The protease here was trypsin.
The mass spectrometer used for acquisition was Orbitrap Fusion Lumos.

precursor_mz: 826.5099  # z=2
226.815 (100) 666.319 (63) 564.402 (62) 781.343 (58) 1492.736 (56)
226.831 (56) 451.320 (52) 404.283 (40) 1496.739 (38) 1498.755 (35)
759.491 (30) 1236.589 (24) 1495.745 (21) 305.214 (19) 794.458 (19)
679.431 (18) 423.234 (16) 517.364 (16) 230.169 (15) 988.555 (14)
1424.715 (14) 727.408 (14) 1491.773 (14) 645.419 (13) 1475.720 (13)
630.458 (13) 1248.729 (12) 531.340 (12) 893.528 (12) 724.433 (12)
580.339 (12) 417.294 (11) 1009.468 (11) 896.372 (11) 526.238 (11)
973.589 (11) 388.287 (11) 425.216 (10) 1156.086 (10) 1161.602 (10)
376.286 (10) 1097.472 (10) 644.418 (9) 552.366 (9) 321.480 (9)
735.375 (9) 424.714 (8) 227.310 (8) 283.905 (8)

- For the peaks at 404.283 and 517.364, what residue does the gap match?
  Subtraction gives 113.081, which matches the residue mass of leucine or isoleucine (L/I) (113.084).

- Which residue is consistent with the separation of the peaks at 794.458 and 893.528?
  The gap comes to 99.070. The residue that fits is valine (V), residue mass 99.068.

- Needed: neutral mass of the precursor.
  1651.005 Da = 2 × (m/z − 1.00728).

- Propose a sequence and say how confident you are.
  (tmtpro)-VILEVN(deam)DLK(tmtpro)
Confidence: 99%
Other possibilities: none

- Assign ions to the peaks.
  564.402 -> y2, 451.320 -> y1, 404.283 -> b1, 759.491 -> b4, 305.214 -> cleaved tag, 794.458 -> y4, 679.431 -> y3, 517.364 -> b2, 630.458 -> b3, 1248.729 -> y8, 893.528 -> y5, 973.589 -> b6, 376.286 -> a1

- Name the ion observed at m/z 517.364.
  You are looking at b2 at m/z 517.364, which corresponds to the first 2 residues (VI), charge 1+.